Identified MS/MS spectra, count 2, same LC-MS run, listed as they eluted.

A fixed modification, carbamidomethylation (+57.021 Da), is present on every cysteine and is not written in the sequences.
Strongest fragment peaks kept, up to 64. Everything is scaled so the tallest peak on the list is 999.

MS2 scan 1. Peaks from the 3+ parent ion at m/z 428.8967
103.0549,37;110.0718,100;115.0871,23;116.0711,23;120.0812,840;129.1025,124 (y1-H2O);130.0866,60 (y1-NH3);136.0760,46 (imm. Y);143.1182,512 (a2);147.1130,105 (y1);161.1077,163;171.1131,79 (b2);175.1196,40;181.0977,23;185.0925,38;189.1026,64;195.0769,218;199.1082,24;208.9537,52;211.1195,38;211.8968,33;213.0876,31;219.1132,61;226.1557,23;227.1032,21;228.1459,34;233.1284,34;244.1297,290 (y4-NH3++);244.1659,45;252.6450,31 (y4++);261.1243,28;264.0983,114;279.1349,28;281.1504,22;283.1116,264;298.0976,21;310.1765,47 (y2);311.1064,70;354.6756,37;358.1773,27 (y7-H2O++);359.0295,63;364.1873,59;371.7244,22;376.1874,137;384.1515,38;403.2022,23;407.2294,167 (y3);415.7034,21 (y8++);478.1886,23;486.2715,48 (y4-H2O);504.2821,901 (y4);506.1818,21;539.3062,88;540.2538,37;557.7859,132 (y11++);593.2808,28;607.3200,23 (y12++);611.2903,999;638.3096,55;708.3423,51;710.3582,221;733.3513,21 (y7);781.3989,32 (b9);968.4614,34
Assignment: AVARGPGGDPPYK 0.99
Modifications: none; Matched intensity: 37%; Source protein: Mucin-5B (MUC5B, Q9HC84)

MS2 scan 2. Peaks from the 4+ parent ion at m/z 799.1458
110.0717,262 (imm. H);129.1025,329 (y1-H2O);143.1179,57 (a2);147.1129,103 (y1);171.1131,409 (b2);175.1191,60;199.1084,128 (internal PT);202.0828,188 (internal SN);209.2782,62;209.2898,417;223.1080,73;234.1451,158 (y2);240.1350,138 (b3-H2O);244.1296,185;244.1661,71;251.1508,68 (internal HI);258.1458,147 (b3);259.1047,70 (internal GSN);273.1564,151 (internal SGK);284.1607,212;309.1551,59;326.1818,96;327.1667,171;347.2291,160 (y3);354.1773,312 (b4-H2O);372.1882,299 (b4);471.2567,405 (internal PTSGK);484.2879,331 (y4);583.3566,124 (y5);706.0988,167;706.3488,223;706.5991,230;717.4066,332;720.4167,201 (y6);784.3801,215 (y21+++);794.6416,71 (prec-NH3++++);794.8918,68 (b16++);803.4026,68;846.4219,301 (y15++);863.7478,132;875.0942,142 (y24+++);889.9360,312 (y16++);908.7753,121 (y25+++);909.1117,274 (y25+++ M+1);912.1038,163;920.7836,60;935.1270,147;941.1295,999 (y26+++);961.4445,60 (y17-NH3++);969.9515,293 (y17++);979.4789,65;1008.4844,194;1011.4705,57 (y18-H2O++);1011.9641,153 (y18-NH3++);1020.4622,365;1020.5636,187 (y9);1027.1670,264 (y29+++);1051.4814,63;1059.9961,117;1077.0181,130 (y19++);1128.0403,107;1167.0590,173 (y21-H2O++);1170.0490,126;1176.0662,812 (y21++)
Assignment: LGSNPTSGKPTITCSSCSSHINSVHVHISK as its M+1 isotope 0.90
Modifications: only the fixed ones; Matched intensity: 69%; Source protein: Bactericidal permeability-increasing protein (BPI, P17213)

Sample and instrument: The analysed material came from Homo sapiens. Experimental condition: material: stimulated saliva; extract: LysC and trypsin digest; method: nano-LC C18 reversed phase, Q Exactive HF, top12 DDA HCD. The peptides result from digestion with trypsin. Method used for fragmentation: HCD.